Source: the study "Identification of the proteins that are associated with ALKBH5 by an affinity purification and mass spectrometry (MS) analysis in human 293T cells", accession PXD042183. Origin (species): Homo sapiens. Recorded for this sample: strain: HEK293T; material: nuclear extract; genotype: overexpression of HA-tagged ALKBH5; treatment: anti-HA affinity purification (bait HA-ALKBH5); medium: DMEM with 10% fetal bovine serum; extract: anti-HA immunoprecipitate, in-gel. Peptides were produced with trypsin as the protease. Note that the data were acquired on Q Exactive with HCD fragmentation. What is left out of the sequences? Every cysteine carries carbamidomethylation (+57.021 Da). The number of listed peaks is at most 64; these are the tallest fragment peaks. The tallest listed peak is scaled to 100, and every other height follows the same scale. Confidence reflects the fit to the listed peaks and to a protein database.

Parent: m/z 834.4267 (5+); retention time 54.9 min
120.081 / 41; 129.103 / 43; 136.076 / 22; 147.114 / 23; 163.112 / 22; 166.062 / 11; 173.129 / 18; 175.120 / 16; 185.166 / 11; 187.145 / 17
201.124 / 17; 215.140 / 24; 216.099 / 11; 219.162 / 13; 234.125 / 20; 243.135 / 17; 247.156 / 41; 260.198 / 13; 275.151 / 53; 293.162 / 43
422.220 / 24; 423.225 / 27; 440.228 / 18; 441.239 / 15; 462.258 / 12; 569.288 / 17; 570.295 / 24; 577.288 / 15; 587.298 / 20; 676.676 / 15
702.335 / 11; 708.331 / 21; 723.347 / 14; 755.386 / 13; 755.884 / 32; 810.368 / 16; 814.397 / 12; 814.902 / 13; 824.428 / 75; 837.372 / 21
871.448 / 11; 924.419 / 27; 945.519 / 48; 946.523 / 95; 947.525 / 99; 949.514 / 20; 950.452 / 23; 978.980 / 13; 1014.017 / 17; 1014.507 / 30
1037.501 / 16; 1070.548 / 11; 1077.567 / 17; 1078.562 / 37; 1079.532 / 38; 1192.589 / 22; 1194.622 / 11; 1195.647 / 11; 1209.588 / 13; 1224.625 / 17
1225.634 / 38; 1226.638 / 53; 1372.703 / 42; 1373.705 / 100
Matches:
* AALPSHVVTM(+15.99)LDNFPTNLHPMSQLSAAVTALNSESNFAR (prob. 45%)
* AALPSHVVTMLDNFPTNLHPM(+15.99)SQLSAAVTALNSESNFAR (prob. 15%)
The doubt is over which residue is modified.
Annotated peaks for the first candidate: Imm-F at 120.081; y1 at 175.120; y6 at 723.347; y7 at 810.368; y8 at 924.419; y9 at 1037.501; y11 at 1209.588